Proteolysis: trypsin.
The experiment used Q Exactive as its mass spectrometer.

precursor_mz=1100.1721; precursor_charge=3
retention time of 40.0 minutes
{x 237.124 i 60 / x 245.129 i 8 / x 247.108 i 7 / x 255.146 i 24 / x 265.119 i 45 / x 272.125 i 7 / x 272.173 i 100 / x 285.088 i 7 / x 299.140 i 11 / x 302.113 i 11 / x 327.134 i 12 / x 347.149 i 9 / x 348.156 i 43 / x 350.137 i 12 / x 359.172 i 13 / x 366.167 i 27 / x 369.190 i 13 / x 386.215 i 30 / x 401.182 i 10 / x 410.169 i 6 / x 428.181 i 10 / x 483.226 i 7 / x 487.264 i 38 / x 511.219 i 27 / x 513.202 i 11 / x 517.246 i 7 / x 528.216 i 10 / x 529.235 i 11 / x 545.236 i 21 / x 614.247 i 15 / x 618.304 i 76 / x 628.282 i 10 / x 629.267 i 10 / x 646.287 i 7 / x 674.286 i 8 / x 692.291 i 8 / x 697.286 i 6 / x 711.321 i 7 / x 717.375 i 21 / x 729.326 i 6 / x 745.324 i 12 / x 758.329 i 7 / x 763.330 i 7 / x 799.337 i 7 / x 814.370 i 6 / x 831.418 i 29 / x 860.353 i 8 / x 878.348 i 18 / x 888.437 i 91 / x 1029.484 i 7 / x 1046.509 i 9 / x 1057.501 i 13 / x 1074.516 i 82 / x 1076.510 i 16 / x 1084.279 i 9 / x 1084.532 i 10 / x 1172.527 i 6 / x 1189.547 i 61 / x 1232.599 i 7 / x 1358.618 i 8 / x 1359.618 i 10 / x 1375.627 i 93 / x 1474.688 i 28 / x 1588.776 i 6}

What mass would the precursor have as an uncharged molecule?
It comes to 3297.494 Da, via (m/z − 1.00728) × 3.

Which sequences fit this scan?
1. TYTYYADPFNGETTSLVWDWGNVMTNPR (prob. 0.99)

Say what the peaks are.
ion	m/z
a2	237.12
internal-PF	245.13
b2-H2O	247.11
y2-NH3	255.15
b2	265.12
y2	272.17
internal-YY-CO	299.14
internal-WD	302.11
internal-YY	327.13
b3-H2O	348.16
internal-YAD	350.14
internal-PFN	359.17
b3	366.17
y3-NH3	369.19
y3	386.22
internal-VWD	401.18
internal-YTY-H2O	410.17
internal-YTY	428.18
y4	487.26
b4-H2O	511.22
internal-YYAD	513.20
b4	529.24
internal-PFNGE	545.24
y5	618.30
internal-PFNGET	646.29
b5-H2O	674.29
b5	692.29
y6	717.38
b6-H2O	745.32
b6	763.33
y7	831.42
b7-H2O	860.35
y8	888.44
y9-NH3	1057.50
y9	1074.52
y10-NH3	1172.53
y10	1189.55
y11	1375.63
y12	1474.69